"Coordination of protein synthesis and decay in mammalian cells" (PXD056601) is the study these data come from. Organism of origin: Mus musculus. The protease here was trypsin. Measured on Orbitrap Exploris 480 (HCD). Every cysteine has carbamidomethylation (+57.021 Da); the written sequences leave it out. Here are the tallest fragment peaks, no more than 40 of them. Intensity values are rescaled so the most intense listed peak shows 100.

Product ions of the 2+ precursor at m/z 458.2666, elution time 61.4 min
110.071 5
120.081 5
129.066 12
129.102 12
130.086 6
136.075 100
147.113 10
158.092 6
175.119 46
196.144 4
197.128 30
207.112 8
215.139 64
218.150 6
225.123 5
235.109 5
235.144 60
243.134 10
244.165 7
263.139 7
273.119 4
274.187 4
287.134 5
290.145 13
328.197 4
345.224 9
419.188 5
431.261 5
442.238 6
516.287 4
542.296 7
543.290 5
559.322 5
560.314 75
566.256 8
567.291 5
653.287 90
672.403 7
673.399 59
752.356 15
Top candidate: EIITNAVR
Certainty: 0.99
Modifications: none
Molecular formula: C39H70N12O13
Calculated mass: 914.5185 Da
Bond coverage: 5 of 7
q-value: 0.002
Organism: Mus musculus
Residues the ladder does not order: E1-I2, T4-N5
Matched peaks: 158.092 -> y1-NH3, 175.119 -> y1, 215.139 -> a2, 225.123 -> b2-H2O, 243.134 -> b2, 274.187 -> y2, 287.134 -> internal TNA, 328.197 -> y3-NH3, 345.224 -> y3, 442.238 -> y4-NH3, 543.290 -> y5-NH3, 560.314 -> y5, 673.399 -> y6